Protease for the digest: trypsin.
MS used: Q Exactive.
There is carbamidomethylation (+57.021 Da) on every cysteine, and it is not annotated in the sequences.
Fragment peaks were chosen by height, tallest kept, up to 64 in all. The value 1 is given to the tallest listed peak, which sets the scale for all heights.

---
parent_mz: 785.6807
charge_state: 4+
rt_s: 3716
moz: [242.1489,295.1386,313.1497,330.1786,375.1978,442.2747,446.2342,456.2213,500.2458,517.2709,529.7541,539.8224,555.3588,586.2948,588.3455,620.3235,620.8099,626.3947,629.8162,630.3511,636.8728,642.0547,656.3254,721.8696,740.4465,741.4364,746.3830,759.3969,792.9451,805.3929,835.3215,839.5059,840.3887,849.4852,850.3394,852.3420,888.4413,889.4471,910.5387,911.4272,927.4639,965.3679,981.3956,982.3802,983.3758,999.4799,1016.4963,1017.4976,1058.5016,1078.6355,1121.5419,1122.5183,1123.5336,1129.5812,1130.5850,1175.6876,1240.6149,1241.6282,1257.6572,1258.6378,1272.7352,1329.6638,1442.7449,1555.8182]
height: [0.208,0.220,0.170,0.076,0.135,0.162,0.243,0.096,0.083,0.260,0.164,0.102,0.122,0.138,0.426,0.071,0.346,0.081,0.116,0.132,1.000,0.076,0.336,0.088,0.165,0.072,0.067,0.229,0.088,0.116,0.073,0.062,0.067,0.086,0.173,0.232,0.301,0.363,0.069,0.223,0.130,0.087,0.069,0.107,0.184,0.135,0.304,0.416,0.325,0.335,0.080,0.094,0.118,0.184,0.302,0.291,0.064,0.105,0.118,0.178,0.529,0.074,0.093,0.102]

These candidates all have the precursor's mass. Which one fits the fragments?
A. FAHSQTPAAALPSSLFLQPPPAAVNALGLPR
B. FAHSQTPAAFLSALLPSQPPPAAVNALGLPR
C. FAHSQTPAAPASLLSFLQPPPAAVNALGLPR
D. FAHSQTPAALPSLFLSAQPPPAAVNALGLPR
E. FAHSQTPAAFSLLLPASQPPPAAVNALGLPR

FAHSQTPAAFLSALLPSQPPPAAVNALGLPR, choice B. b and y ion matches: 16 for A, 26 for B, 16 for C, 16 for D and 20 for E.

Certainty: secure
Peak identities: 442.2747 = y4, 555.3588 = y5, 626.3947 = y6, 740.4465 = y7, 839.5059 = y8, 910.5387 = y9, 1078.6355 = y11, 539.8224 = y11 2+, 1175.6876 = y12, 588.3455 = y12 2+, 1272.7352 = y13, 636.8728 = y13 2+, 792.9451 = y16 2+, 849.4852 = y17 2+, 840.3887 = b8, 911.4272 = b9, 456.2213 = b9 2+, 1058.5016 = b10, 529.7541 = b10 2+, 586.2948 = b11 2+, 629.8162 = b12 2+, 1329.6638 = b13, 1442.7449 = b14, 721.8696 = b14 2+, 1555.8182 = b15, 1257.6572 = b25 2+, 1240.6149 = b12-H2O, 620.8099 = b12-H2O 2+, 656.3254 = b13-H2O 2+, 242.1489 = int(AAV), 295.1386 = int(PSQ-H2O), 313.1497 = int(PSQ)